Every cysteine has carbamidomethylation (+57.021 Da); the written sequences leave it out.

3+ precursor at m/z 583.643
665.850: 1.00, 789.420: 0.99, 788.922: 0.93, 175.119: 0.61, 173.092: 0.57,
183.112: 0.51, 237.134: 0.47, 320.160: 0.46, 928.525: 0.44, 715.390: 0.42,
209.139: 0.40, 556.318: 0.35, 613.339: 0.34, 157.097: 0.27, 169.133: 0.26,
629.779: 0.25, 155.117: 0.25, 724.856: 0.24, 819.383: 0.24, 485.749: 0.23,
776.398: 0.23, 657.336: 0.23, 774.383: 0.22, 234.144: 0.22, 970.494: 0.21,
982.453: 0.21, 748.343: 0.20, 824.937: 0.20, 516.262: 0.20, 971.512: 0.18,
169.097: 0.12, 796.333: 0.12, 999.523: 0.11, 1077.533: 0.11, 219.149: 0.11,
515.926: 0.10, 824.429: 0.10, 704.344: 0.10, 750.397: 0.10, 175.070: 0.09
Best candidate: TAFVPRPTEHGPGQVR (near certain, 99%)
Modified residues: none
Elemental formula: C77H121N25O22
Monoisotopic mass: 1747.9118 Da
Cleavages seen: 9 of 15
Organism: Ruegeria pomeroyi
Precursor neutral mass: 1747.907 Da
Order taken from the database: P5-R6, P7-E9, P12-V15
Peak labels: 175.119 -> y1 +R, 556.318 -> y5, 613.339 -> y6 +G, 750.397 -> y7 +H, 1077.533 -> y10 +PTE, 665.850 -> y12 2+ +PR, 715.390 -> y13 2+ +V, 788.922 -> y14 2+ +F, 824.429 -> y15 2+ +A, 173.092 -> b2 +TA, 320.160 -> b3 +F, 999.523 -> b9, 657.336 -> y12-NH3 2+, 789.420 -> y14 2+ isotope

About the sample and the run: Species listed for the study: Alteromonas macleodii and Ruegeria pomeroyi DSS-3. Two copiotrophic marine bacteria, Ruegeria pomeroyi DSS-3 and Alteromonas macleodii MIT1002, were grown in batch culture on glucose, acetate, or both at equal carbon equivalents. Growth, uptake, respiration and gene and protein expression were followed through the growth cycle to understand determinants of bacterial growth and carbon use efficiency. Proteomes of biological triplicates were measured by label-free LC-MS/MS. The sample: strain: DSS-3; material: cells; medium: acetate. Protein cleavage by trypsin. Source instrument: Orbitrap Fusion.